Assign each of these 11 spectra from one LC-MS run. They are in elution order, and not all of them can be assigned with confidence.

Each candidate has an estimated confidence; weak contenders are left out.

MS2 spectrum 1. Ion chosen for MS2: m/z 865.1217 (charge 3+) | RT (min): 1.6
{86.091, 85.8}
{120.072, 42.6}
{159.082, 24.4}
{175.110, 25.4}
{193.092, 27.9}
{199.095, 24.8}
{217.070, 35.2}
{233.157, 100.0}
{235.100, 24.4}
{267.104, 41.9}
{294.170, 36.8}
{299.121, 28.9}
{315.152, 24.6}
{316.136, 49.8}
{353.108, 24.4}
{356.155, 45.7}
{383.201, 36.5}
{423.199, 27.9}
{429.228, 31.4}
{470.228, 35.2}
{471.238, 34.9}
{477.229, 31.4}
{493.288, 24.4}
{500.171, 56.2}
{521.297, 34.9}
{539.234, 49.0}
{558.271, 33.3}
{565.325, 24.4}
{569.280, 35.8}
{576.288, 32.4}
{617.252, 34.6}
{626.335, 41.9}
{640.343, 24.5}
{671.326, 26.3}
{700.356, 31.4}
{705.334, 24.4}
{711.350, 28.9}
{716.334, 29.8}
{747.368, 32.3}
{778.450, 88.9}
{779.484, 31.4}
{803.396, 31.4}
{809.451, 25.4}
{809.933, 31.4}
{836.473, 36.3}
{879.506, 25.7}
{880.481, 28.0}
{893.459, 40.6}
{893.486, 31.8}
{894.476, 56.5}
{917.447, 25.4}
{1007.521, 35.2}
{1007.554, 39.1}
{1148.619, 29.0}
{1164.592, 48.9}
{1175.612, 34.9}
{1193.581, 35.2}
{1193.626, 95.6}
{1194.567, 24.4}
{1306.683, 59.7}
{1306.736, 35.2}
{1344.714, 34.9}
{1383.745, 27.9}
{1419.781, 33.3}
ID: LFSEVIESAPTILWNGPLGVH(cam)EK
Estimated confidence: 15%
Runners-up: LFSEVIESAPTIIWNGPLGVH(cam)EK [15%]
Precursor neutral mass: 2592.343 Da
Peak identities for the first candidate: 470.228 y3, 626.335 y5, 836.473 y7, 893.486 y8, 1007.521 y9, 1193.626 y10, 1306.683 y11, 1419.781 y12, 809.451 y14++, 477.229 b4, 1175.612 y10-H2O

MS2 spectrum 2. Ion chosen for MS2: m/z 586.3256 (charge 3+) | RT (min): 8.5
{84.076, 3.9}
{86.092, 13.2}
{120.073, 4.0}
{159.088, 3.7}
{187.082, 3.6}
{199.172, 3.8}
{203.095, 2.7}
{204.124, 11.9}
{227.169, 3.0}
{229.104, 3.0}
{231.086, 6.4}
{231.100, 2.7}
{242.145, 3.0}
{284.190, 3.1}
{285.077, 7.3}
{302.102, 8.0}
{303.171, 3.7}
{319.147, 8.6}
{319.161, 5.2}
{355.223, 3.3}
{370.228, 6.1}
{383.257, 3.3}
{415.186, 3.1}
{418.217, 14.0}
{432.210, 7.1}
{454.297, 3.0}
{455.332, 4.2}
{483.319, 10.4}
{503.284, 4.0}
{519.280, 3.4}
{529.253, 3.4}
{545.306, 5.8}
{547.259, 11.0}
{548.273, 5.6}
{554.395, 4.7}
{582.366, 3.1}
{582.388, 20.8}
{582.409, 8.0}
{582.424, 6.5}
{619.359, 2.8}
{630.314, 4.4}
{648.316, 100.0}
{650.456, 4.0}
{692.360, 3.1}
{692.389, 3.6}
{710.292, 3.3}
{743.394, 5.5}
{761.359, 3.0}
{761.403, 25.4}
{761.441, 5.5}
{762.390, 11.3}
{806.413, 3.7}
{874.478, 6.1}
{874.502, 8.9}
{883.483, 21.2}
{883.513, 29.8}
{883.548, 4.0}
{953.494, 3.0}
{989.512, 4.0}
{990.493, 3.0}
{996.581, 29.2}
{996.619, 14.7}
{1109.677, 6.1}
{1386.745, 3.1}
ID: KAGILVWDLITEVN(deam)GK
Estimated confidence: 85%
Runners-up: none close
Modified residues: deamidation on N14
Chemical formula: C81H133N19O24
Share of listed intensity explained: 44%
Precursor neutral mass: 1755.955 Da
Order not shown by the fragments: K1-V6, T11-V13, N14-K16
Peak identities: 319.161 y3, 648.316 y6, 761.403 y7, 874.478 y8, 989.512 y9, 582.388 b6, 883.513 b8, 996.581 b9, 1109.677 b10, 529.253 y5-H2O, 630.314 y6-H2O, 743.394 y7-H2O

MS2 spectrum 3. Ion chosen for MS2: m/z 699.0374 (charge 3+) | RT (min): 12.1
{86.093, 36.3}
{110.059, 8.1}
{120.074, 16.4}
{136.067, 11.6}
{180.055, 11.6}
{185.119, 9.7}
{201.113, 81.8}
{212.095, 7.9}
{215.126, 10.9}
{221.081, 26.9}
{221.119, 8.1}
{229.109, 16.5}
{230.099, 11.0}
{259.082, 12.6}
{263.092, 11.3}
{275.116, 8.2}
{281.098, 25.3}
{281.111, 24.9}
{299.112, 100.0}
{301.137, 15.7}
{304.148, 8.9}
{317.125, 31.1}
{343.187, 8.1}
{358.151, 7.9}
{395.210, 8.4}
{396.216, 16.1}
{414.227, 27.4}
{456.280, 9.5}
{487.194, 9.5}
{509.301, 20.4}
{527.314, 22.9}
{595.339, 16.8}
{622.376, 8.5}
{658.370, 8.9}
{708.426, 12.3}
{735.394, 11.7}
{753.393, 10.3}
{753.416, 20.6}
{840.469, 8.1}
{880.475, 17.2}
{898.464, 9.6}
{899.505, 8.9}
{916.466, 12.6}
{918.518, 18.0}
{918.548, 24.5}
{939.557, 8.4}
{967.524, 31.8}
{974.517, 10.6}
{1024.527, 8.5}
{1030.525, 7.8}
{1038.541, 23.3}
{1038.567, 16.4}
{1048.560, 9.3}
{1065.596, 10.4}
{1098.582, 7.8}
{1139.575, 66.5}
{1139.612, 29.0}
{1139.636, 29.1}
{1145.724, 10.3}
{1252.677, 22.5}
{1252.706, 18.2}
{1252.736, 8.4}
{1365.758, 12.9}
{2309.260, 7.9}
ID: FSSLHALHHFPLYIEGVK
Estimated confidence: 50%
Runners-up: VKEVQGVLENTYTSMGIVK [15%]
Precursor neutral mass: 2094.090 Da
Peak identities for the first candidate: 918.518 y8, 1065.596 y9, 974.517 y17++, 1030.525 b9, 414.227 y4-H2O, 527.314 y5-H2O, 1048.560 y9-NH3, 753.416 y13-H2O++, 916.466 b16-H2O++

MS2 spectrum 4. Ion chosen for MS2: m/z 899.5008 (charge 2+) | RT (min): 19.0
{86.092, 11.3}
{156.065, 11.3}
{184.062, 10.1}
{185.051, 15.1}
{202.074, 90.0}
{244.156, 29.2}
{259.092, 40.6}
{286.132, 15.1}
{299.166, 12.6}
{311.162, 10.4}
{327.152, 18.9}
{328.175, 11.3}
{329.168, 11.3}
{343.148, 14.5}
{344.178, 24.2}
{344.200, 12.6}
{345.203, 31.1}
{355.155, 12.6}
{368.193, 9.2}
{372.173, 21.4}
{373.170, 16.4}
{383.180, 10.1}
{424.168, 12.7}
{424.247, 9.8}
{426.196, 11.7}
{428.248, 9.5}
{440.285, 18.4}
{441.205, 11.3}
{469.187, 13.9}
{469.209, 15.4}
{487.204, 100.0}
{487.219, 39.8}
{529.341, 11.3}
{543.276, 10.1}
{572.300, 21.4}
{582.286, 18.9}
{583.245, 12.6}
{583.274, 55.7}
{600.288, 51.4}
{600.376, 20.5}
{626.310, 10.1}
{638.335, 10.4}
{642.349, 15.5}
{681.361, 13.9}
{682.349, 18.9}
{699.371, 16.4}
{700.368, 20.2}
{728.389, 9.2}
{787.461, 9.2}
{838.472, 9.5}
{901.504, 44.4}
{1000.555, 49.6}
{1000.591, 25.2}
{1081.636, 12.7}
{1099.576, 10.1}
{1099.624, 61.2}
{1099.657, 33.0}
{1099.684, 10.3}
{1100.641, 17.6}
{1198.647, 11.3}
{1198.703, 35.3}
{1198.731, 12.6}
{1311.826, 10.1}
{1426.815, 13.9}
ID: unknown
Precursor neutral mass: 1796.987 Da

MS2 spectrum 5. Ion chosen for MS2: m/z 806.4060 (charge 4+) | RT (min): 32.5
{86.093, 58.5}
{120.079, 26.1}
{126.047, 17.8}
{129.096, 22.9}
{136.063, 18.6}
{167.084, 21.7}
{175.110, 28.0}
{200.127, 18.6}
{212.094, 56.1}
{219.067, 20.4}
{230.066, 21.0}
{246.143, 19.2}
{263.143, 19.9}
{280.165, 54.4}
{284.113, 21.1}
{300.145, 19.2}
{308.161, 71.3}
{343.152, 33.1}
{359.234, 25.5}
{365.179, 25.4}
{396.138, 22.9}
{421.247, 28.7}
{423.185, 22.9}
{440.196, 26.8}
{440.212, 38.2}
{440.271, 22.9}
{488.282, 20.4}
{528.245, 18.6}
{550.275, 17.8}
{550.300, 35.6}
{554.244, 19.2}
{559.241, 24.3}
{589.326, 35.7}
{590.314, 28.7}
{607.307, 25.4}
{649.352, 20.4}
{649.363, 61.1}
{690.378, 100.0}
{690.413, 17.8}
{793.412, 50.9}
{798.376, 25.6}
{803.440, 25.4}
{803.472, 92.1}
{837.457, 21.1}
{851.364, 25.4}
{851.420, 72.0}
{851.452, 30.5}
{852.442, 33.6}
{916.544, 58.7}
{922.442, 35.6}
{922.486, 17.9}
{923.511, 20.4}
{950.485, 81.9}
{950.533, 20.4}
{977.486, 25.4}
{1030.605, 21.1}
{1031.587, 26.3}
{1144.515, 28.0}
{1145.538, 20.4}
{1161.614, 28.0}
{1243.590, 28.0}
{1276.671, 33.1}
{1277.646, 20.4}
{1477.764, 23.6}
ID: (cam)-HLIEVSDVINDTTQPNLDMNLLTTEIAR
Estimated confidence: 30%
Runners-up: H(cam)LIEVSDVINDTTQPNLDMNLLTTEIAR [5%]
Precursor neutral mass: 3221.595 Da
Peak identities for the first candidate: 359.234 y3, 488.282 y4, 589.326 y5, 690.378 y6, 803.472 y7, 916.544 y8, 1030.605 y9, 1161.614 y10, 1276.671 y11, 550.300 b4, 649.363 b5, 851.420 b7, 950.485 b8, 1145.538 b20-NH3++, 440.212 internal PNLD

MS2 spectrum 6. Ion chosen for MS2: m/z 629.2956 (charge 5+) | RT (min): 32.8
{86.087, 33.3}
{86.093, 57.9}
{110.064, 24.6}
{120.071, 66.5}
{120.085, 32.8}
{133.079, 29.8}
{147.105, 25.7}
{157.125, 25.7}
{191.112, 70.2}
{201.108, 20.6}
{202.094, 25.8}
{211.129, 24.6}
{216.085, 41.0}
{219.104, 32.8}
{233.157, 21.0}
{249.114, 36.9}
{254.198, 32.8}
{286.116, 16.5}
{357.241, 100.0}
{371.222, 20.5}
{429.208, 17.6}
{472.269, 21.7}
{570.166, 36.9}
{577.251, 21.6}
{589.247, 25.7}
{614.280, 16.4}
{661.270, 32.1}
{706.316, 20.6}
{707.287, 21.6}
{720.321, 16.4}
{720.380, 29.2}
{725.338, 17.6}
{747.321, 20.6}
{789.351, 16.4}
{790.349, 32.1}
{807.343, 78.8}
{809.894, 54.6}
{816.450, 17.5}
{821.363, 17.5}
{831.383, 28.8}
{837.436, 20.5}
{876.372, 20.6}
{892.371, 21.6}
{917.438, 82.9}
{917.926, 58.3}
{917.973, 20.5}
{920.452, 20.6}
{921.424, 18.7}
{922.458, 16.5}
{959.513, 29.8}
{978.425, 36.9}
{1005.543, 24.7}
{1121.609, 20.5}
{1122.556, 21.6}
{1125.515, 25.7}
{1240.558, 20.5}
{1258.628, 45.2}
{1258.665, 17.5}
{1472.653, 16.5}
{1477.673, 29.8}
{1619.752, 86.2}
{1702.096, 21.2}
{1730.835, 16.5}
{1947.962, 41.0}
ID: AFDDKETIEFISQSSWHYFTTHN(deam)PLK
Estimated confidence: 60%
Runners-up: none close
Precursor neutral mass: 3141.442 Da
Peak identities: 472.269 y4, 1258.628 y10, 809.894 y13++, 917.438 y15++, 577.251 b5, 706.316 b6, 807.343 b7, 920.452 b8, 789.351 b7-H2O

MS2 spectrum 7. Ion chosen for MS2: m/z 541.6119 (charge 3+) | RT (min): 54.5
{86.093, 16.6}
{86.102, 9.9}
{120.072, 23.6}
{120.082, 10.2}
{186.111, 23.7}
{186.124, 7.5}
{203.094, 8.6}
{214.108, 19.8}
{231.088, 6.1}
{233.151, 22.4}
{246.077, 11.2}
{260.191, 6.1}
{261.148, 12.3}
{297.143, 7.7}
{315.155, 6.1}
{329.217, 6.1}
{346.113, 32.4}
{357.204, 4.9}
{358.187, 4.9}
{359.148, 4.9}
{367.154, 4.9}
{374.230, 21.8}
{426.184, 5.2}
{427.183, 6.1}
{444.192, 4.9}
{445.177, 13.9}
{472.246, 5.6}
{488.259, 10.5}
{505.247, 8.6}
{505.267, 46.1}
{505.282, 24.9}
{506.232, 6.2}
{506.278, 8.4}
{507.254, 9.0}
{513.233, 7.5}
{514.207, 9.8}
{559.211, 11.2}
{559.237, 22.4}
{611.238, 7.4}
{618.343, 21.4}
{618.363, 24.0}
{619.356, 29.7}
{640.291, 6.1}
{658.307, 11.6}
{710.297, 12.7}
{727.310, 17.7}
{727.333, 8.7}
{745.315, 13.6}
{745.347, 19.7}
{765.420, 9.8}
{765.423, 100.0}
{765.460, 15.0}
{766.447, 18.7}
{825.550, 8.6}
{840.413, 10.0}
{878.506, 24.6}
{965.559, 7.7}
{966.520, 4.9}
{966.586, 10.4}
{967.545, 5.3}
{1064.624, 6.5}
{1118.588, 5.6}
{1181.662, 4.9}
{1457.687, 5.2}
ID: (cam)-GVTEDVSLFIMNLK
Estimated confidence: 35%
Runners-up: none close
Precursor neutral mass: 1621.814 Da
Peak identities: 505.282 y4, 618.363 y5, 765.423 y6, 878.506 y7, 965.559 y8, 1064.624 y9, 559.237 b5, 658.307 b6, 745.347 b7, 1118.588 b10, 488.259 y4-NH3, 640.291 b6-H2O, 727.333 b7-H2O, 840.413 b8-H2O, 186.124 a2, 120.082 immonium F

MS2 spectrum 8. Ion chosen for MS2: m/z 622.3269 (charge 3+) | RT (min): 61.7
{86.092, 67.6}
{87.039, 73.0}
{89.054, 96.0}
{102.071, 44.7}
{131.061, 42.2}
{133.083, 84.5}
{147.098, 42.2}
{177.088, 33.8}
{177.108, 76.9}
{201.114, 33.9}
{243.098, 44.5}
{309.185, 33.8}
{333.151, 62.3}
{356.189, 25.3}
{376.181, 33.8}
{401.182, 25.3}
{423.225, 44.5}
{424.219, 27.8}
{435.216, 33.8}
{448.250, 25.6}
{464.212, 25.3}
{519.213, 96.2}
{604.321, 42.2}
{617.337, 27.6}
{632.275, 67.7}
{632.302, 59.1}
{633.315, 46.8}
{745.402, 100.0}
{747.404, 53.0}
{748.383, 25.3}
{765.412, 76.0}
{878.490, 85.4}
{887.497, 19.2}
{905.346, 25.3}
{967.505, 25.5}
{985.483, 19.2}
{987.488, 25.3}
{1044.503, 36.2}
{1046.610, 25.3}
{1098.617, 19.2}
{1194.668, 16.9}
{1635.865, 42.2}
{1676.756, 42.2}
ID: (cam)-FQDALINQIQTIFEK
Estimated confidence: 70%
Runners-up: none close
Precursor neutral mass: 1863.959 Da
Peak identities: 423.225 y3, 765.412 y6, 878.490 y7, 617.337 y10++, 333.151 b2, 519.213 b4, 632.302 b5, 745.402 b6, 987.488 b8, 747.404 y6-H2O, 748.383 y6-NH3, 356.189 internal INQ

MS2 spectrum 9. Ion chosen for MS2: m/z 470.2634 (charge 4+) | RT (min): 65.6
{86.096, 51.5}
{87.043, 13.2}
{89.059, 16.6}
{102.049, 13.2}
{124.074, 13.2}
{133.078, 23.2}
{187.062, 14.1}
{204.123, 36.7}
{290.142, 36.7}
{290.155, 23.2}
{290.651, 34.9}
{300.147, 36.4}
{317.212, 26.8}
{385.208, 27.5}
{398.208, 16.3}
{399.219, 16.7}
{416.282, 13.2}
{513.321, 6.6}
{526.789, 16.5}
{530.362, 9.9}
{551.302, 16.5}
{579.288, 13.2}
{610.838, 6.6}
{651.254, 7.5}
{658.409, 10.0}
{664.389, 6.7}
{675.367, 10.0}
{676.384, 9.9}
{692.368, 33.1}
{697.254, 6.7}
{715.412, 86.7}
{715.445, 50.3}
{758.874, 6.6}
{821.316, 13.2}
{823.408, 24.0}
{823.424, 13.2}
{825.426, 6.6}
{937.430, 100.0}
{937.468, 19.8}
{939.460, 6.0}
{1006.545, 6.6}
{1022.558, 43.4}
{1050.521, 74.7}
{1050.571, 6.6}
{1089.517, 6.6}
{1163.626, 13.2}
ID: RLDH(cam)LMNLIGELVLGK
Estimated confidence: 20%
Runners-up: (cam)-RLDHLMNLIGELVLGK [10%]
Precursor neutral mass: 1877.024 Da
Peak identities for the first candidate: 416.282 y4, 658.409 y6, 715.445 y7, 579.288 b4, 290.155 b4++, 823.424 b6, 937.468 b7, 1050.571 b8, 1163.626 b9, 610.838 b10++, 675.367 b5-NH3, 551.302 a4, 1022.558 a8, 86.096 immonium L/I

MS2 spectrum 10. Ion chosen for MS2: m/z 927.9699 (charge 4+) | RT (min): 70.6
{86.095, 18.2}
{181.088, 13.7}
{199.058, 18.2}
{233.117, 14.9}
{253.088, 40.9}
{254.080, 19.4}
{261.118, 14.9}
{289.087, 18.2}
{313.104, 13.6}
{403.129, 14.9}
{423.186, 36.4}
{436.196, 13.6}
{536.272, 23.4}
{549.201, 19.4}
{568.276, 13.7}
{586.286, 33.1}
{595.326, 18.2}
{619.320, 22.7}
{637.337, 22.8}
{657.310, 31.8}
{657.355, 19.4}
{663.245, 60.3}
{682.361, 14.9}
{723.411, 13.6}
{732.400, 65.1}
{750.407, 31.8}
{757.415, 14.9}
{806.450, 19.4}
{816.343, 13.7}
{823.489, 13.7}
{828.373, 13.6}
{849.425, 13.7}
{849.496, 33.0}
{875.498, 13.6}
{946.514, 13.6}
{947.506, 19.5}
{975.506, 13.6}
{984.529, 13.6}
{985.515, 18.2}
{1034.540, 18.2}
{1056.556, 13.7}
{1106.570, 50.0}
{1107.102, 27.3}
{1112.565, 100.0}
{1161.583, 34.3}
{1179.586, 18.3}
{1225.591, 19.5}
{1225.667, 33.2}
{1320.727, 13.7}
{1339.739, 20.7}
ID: DHGLLTIVDNTFATPYC(cam)QNPLLLGADIVAH(cam)SGTK
Estimated confidence: 35%
Runners-up: none close
Precursor neutral mass: 3707.850 Da
Peak identities: 586.286 y5, 984.529 y9, 1112.565 y11, 1225.667 y12, 253.088 b2, 536.272 b5, 637.337 b6, 750.407 b7, 849.496 b8, 1179.586 b11, 1106.570 b30+++, 568.276 y5-H2O, 1320.727 y13-H2O, 619.320 b6-H2O, 732.400 b7-H2O, 946.514 b9-H2O, 1161.583 b11-H2O, 86.095 immonium L/I

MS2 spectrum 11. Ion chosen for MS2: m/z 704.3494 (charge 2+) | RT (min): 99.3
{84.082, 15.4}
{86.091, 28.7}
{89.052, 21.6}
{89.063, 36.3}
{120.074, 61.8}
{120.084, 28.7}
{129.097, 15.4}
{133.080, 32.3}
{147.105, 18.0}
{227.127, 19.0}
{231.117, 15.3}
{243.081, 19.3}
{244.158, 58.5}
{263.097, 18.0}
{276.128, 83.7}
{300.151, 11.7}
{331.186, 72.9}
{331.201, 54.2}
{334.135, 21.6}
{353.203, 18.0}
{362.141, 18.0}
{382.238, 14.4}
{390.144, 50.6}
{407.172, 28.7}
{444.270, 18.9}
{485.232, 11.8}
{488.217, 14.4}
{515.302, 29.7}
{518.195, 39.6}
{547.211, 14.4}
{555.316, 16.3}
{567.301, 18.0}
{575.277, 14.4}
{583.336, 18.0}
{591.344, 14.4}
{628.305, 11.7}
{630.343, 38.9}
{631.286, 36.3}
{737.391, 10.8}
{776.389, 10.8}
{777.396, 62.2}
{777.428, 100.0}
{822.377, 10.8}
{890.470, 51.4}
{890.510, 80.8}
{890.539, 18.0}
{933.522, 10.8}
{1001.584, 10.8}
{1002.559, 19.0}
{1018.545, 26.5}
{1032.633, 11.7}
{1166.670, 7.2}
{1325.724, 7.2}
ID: C(pyrocam)VFQIFDAISPK
Estimated confidence: 65%
Runners-up: none close
Precursor neutral mass: 1406.684 Da
Peak identities: 331.201 y3, 630.343 y6, 777.428 y7, 890.510 y8, 1018.545 y9, 243.081 b2, 390.144 b3, 631.286 b5, 84.082 immonium K-NH3, 120.084 immonium F

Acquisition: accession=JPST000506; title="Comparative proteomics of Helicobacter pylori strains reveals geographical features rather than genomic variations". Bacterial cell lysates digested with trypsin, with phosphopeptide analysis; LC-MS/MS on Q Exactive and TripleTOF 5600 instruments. Sample details: organism: Helicobacter pylori. Digest: trypsin.